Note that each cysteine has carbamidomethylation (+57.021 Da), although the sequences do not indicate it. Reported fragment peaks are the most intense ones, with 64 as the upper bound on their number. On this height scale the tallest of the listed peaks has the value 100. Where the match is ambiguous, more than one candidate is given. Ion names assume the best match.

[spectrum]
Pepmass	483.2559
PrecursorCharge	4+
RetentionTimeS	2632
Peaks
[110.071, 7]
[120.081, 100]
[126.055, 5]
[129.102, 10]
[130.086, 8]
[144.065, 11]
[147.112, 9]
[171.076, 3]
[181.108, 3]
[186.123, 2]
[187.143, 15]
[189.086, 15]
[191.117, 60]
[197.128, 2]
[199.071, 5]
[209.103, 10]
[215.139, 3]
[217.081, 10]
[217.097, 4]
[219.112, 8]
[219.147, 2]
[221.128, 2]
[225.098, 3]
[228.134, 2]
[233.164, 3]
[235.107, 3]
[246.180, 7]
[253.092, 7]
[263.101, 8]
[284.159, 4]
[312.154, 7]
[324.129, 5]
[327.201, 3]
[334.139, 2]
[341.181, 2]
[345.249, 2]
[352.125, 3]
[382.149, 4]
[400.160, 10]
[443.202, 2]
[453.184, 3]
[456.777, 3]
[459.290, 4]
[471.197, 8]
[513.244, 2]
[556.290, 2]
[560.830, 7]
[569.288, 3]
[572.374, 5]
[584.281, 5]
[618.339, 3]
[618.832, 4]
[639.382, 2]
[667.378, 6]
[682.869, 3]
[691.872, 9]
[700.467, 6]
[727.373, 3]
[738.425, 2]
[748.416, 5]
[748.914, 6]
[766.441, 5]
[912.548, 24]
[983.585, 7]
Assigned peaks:
  147.112 y_1
  246.180 y_2
  345.249 y_3
  459.290 y_4
  572.374 y_5
  700.467 y_6
  912.548 y_8
  456.777 y_8++
  983.585 y_9
  560.830 y_10++
  618.339 y_11++
  691.872 y_12++
  748.416 y_13++
  219.112 b_2
  334.139 b_3
  129.102 y_1-H2O
  130.086 y_1-NH3
  682.869 y_12-H2O++
  191.117 a_2
  181.108 internal-HA-CO
  187.143 internal-TL-CO
  189.086 internal-DT-CO
  197.128 internal-TL-H2O
  199.071 internal-DT-H2O
  209.103 internal-HA
  215.139 internal-TL
  217.081 internal-DT
  225.098 internal-DH-CO
  228.134 internal-LN
  235.107 internal-FD-CO
  253.092 internal-DH
  263.101 internal-FD
  324.129 internal-DHA
  327.201 internal-LNV
  341.181 internal-PDK
  400.160 internal-FDH
  471.197 internal-FDHA
  513.244 internal-LFDH
  667.378 internal-PDKLNV
  110.071 immonium H
  120.081 immonium F
  748.914 y_13++ iso1
Best match: AFDTLFDHAPDKLNVVK
Certainty: firm, 99%
Modified residues: none
Molecular formula: C89H136N22O26
Calculated monoisotopic mass: 1928.9996 Da
Cleavages seen: 14 of 16
Protein match: Alpha-parvin (PARVA, Q9NVD7)
Location: 249-265
Protein's organism: Homo sapiens

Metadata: Sample organism: Homo sapiens. Dissociation method: HCD.